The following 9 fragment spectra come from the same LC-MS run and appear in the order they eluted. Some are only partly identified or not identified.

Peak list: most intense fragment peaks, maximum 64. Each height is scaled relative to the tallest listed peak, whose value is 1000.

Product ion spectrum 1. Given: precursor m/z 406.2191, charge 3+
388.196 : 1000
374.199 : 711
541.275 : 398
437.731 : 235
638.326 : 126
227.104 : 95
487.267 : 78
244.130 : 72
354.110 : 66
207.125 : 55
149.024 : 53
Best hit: RPASEPHVVPQ
Estimated probability: 99%
Competing matches: none close
Source protein: Titin (Ttn, A2ASS6)
Location: 753-763
Residues the ladder does not order: R1-E5, P10-Q11
Peak assignments:
388.196 : 1000 "b7++"
374.199 : 711 "none"
541.275 : 398 "b5+"
437.731 : 235 "b8++"
638.326 : 126 "b6+"
227.104 : 95 "y2-NH3+"
487.267 : 78 "b9++"
244.130 : 72 "y2+"
354.110 : 66 "none"
207.125 : 55 "none"
149.024 : 53 "none"

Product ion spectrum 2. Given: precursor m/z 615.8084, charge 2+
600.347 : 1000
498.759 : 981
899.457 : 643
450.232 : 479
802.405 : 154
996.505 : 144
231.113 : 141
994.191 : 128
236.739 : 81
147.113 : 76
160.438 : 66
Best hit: FSPPSDPK(fo)TAR
Estimated probability: 35%
Competing matches: another sequence or form 65%
Peak assignments:
600.347 : 1000 "y5+"
498.759 : 981 "y9++"
899.457 : 643 "y8+"
450.232 : 479 "y8++"
802.405 : 154 "y7+"
996.505 : 144 "y9+"
231.113 : 141 "none"
994.191 : 128 "none"
236.739 : 81 "none"
147.113 : 76 "none"
160.438 : 66 "none"

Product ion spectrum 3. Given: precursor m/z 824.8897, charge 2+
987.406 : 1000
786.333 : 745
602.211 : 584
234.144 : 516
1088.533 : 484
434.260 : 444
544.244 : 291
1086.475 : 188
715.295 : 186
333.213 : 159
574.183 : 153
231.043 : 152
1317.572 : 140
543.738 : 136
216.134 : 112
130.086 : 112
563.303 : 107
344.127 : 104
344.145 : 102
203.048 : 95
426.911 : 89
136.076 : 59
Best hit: M(ox)EID(-h2o)DLASNVETVSK
Estimated probability: 40%
Competing matches: M(ox)EIDD(-h2o)LASNVETVSK 40%; M(ox)E(-h2o)IDDLASNVETVSK 10%
The fragments leave the site open.
Source protein: Myosin-2 (Myh2, G3UW82)
Location: 1233-1247
Peak assignments for the first candidate:
987.406 : 1000 "b9+"
786.333 : 745 "b7+"
602.211 : 584 "b5+"
234.144 : 516 "y2+"
1088.533 : 484 "none"
434.260 : 444 "y4+"
544.244 : 291 "none"
1086.475 : 188 "b10+"
715.295 : 186 "b6+"
333.213 : 159 "y3+"
574.183 : 153 "none"
231.043 : 152 "none"
1317.572 : 140 "none"
543.738 : 136 "none"
216.134 : 112 "y2-H2O+"
130.086 : 112 "y1-NH3+"
563.303 : 107 "y5+"
344.127 : 104 "none"
344.145 : 102 "none"
203.048 : 95 "none"
426.911 : 89 "none"
136.076 : 59 "none"

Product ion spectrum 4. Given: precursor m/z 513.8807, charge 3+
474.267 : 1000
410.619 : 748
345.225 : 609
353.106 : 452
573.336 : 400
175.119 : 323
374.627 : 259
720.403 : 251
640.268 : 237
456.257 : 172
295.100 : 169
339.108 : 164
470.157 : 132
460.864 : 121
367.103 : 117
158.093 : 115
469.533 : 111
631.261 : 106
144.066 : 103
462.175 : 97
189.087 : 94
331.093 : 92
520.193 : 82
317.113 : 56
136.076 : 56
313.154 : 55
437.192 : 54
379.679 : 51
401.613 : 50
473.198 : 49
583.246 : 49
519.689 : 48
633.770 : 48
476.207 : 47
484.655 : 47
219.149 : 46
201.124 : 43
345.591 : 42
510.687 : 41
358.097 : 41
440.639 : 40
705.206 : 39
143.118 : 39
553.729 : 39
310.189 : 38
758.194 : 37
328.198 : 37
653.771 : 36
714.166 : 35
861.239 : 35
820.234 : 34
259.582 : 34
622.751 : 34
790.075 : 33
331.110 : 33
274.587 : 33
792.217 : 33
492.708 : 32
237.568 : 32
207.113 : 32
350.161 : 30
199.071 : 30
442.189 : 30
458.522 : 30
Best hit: DTGTYEDFVEGLR and a calcium ion in place of two protons (+37.947 Da), position not fixed by the fragments
Estimated probability: 90%
Competing matches: none close
Source protein: Myosin light chain 3 (Myl3, P09542)
Location: 135-147
Peak assignments:
474.267 : 1000 "y4+"
410.619 : 748 "none"
345.225 : 609 "y3+"
353.106 : 452 "none"
573.336 : 400 "y5+"
175.119 : 323 "y1+"
374.627 : 259 "none"
720.403 : 251 "y6+"
640.268 : 237 "none"
456.257 : 172 "y4-H2O+"
295.100 : 169 "none"
339.108 : 164 "none"
470.157 : 132 "none"
460.864 : 121 "none"
367.103 : 117 "none"
158.093 : 115 "y1-NH3+"
469.533 : 111 "none"
631.261 : 106 "none"
144.066 : 103 "none"
462.175 : 97 "none"
189.087 : 94 "a2+"
331.093 : 92 "none"
520.193 : 82 "none"
317.113 : 56 "none"
136.076 : 56 "imm. Y"
313.154 : 55 "none"
437.192 : 54 "none"
379.679 : 51 "none"
401.613 : 50 "none"
473.198 : 49 "none"
583.246 : 49 "y9++"
519.689 : 48 "none"
633.770 : 48 "y10++"
476.207 : 47 "none"
484.655 : 47 "none"
219.149 : 46 "none"
201.124 : 43 "none"
345.591 : 42 "none"
510.687 : 41 "none"
358.097 : 41 "none"
440.639 : 40 "none"
705.206 : 39 "b6+"
143.118 : 39 "none"
553.729 : 39 "none"
310.189 : 38 "none"
758.194 : 37 "none"
328.198 : 37 "y3-NH3+"
653.771 : 36 "y11-NH3++"
714.166 : 35 "none"
861.239 : 35 "none"
820.234 : 34 "b7+"
259.582 : 34 "none"
622.751 : 34 "none"
790.075 : 33 "none"
331.110 : 33 "none"
274.587 : 33 "none"
792.217 : 33 "none"
492.708 : 32 "y8-H2O++"
237.568 : 32 "none"
207.113 : 32 "none"
350.161 : 30 "none"
199.071 : 30 "b2-H2O+"
442.189 : 30 "none"
458.522 : 30 "none"

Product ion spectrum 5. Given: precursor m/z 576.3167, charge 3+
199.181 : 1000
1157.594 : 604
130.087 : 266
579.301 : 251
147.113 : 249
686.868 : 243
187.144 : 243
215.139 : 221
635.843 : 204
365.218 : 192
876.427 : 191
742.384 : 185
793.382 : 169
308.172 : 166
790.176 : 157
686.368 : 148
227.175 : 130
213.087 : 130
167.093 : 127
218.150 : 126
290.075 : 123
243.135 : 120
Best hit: LLETIDQLH(cam)LEFAK
Estimated probability: 50%
Competing matches: LLETIDQLHLE(cam)FAK 10%; LLETID(cam)QLHLEFAK 10%; another sequence or form 30%
The fragments leave the site open.
Peak assignments for the first candidate:
199.181 : 1000 "a2+"
1157.594 : 604 "y9+"
130.087 : 266 "y1-NH3+"
579.301 : 251 "y9++"
147.113 : 249 "y1+"
686.868 : 243 "y11++ isotope"
187.144 : 243 "internal TI-CO"
215.139 : 221 "internal TI"
635.843 : 204 "y10++"
365.218 : 192 "y3+"
876.427 : 191 "none"
742.384 : 185 "none"
793.382 : 169 "none"
308.172 : 166 "internal LH(cam)"
790.176 : 157 "none"
686.368 : 148 "y11++"
227.175 : 130 "b2+"
213.087 : 130 "none"
167.093 : 127 "none"
218.150 : 126 "y2+"
290.075 : 123 "none"
243.135 : 120 "internal LE"

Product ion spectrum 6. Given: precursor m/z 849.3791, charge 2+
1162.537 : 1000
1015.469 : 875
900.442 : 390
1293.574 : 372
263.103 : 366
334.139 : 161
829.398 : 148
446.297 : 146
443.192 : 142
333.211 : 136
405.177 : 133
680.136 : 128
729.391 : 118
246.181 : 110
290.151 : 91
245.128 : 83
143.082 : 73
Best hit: AAFDMFDAD(-h2o)GGGDISVK
Estimated probability: 45%
Competing matches: AAFDMFDADGGGD(-h2o)ISVK 45%; another sequence or form 10%
The fragments leave the site open.
Source protein: Troponin C, skeletal muscle (Tnnc2, P20801)
Location: 22-38
Peak assignments for the first candidate:
1162.537 : 1000 "y12+"
1015.469 : 875 "y11+"
900.442 : 390 "y10+"
1293.574 : 372 "y13+"
263.103 : 366 "internal FD"
334.139 : 161 "internal AFD"
829.398 : 148 "y9+"
446.297 : 146 "y4+"
443.192 : 142 "none"
333.211 : 136 "y3+"
405.177 : 133 "b4+"
680.136 : 128 "none"
729.391 : 118 "none"
246.181 : 110 "y2+"
290.151 : 91 "b3+"
245.128 : 83 "none"
143.082 : 73 "b2+"

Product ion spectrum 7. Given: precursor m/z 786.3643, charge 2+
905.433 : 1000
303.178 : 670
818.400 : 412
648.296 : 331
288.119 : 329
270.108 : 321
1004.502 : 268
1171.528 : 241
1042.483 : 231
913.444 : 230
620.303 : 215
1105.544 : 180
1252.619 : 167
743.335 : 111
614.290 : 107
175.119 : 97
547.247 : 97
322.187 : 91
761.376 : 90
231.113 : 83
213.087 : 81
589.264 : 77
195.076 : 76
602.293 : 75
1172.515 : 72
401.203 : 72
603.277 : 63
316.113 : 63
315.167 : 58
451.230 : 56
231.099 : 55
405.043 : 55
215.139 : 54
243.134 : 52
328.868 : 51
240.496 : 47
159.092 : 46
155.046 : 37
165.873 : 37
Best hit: (fo)-TTGLEEGIEYEFR
Estimated probability: 80%
Competing matches: T(fo)TGLEEGIEYEFR 5%; TT(fo)GLEEGIEYEFR 5%
The fragments leave the site open.
Source protein: Titin (Ttn, A2ASS6)
Location: 24191-24203
Peak assignments for the first candidate:
905.433 : 1000 "none"
303.178 : 670 "none"
818.400 : 412 "none"
648.296 : 331 "none"
288.119 : 329 "b3+"
270.108 : 321 "b3-H2O+"
1004.502 : 268 "none"
1171.528 : 241 "y9+"
1042.483 : 231 "y8+"
913.444 : 230 "y7+"
620.303 : 215 "none"
1105.544 : 180 "none"
1252.619 : 167 "none"
743.335 : 111 "y5+"
614.290 : 107 "y4+"
175.119 : 97 "y1+"
547.247 : 97 "none"
322.187 : 91 "y2+"
761.376 : 90 "none"
231.113 : 83 "none"
213.087 : 81 "b2-H2O+"
589.264 : 77 "none"
195.076 : 76 "none"
602.293 : 75 "none"
1172.515 : 72 "none"
401.203 : 72 "b4+"
603.277 : 63 "none"
316.113 : 63 "internal EEG"
315.167 : 58 "none"
451.230 : 56 "y3+"
231.099 : 55 "b2+"
405.043 : 55 "none"
215.139 : 54 "none"
243.134 : 52 "none"
328.868 : 51 "none"
240.496 : 47 "none"
159.092 : 46 "none"
155.046 : 37 "none"
165.873 : 37 "none"

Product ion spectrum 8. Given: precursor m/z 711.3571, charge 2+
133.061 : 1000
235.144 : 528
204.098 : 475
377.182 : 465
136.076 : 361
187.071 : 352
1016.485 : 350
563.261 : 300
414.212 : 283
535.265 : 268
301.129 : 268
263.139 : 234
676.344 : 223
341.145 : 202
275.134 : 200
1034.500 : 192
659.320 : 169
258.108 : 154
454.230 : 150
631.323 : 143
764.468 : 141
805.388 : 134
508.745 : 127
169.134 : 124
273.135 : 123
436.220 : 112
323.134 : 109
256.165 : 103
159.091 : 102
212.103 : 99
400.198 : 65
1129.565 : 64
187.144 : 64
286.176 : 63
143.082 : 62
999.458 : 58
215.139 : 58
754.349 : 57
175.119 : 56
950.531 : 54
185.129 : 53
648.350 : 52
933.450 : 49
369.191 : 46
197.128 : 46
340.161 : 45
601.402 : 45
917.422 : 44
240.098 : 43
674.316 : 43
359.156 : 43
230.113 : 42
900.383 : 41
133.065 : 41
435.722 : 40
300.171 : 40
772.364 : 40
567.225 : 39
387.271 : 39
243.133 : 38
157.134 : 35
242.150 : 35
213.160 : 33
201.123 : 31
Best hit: YVNWIQ(deam)QTIAAN
Estimated probability: 95%
Competing matches: none close
Residues the ladder does not order: Y1-V2
Peak assignments:
133.061 : 1000 "y1+"
235.144 : 528 "a2+"
204.098 : 475 "y2+"
377.182 : 465 "b3+"
136.076 : 361 "imm. Y"
187.071 : 352 "y2-NH3+"
1016.485 : 350 "b8-H2O+"
563.261 : 300 "b4+"
414.212 : 283 "internal NWI"
535.265 : 268 "a4+"
301.129 : 268 "internal NW"
263.139 : 234 "b2+"
676.344 : 223 "b5+"
341.145 : 202 "internal Q(deam)QT-H2O"
275.134 : 200 "y3+"
1034.500 : 192 "b8+"
659.320 : 169 "b5-NH3+"
258.108 : 154 "y3-NH3+"
454.230 : 150 "none"
631.323 : 143 "none"
764.468 : 141 "none"
805.388 : 134 "b6+"
508.745 : 127 "none"
169.134 : 124 "none"
273.135 : 123 "internal NW-CO"
436.220 : 112 "none"
323.134 : 109 "none"
256.165 : 103 "internal IAA"
159.091 : 102 "imm. W"
212.103 : 99 "internal QT-H2O"
400.198 : 65 "internal VNW"
1129.565 : 64 "b9-H2O+"
187.144 : 64 "internal TI-CO"
286.176 : 63 "internal TIA"
143.082 : 62 "internal AA"
999.458 : 58 "none"
215.139 : 58 "internal TI"
754.349 : 57 "none"
175.119 : 56 "none"
950.531 : 54 "none"
185.129 : 53 "internal IA"
648.350 : 52 "a5+"
933.450 : 49 "b7+"
369.191 : 46 "none"
197.128 : 46 "internal TI-H2O"
340.161 : 45 "none"
601.402 : 45 "none"
917.422 : 44 "none"
240.098 : 43 "none"
674.316 : 43 "none"
359.156 : 43 "internal Q(deam)QT"
230.113 : 42 "internal QT"
900.383 : 41 "none"
133.065 : 41 "none"
435.722 : 40 "none"
300.171 : 40 "internal WI"
772.364 : 40 "none"
567.225 : 39 "none"
387.271 : 39 "none"
243.133 : 38 "internal IQ(deam)"
157.134 : 35 "internal IA-CO"
242.150 : 35 "none"
213.160 : 33 "none"
201.123 : 31 "none"

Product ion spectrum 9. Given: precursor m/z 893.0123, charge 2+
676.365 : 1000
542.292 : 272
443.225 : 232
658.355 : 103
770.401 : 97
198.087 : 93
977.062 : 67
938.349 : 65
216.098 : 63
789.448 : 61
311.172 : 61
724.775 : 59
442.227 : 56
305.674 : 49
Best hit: (cam)-ASINVLDLIIPPSFTK
Estimated probability: 40%
Competing matches: another sequence or form 60%
Peak assignments:
676.365 : 1000 "y6+"
542.292 : 272 "b5+"
443.225 : 232 "b4+"
658.355 : 103 "y6-H2O+"
770.401 : 97 "b7+"
198.087 : 93 "b2-H2O+"
977.062 : 67 "none"
938.349 : 65 "none"
216.098 : 63 "b2+"
789.448 : 61 "y7+"
311.172 : 61 "b3-H2O+"
724.775 : 59 "none"
442.227 : 56 "internal NVLD"
305.674 : 49 "none"

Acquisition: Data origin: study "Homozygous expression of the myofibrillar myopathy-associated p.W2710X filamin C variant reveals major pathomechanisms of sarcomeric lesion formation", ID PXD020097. This sample is of Mus musculus origin. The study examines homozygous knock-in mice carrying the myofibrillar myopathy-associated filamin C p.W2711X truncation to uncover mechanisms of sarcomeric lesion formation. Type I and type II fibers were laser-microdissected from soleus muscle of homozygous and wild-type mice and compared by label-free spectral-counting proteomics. Laser microdissection of type I and II soleus fiber sarcoplasm; formic acid lysis, reduction/alkylation, tryptic digestion; ~200 ng peptides on UltiMate 3000 nano LC coupled to Q Exactive, label-free DDA; Mascot search, spectral counting. Sample conditions: material: soleus muscle fiber sarcoplasm, laser-microdissected; extract: tryptic digest. enzyme=trypsin. These spectra were measured on Q Exactive.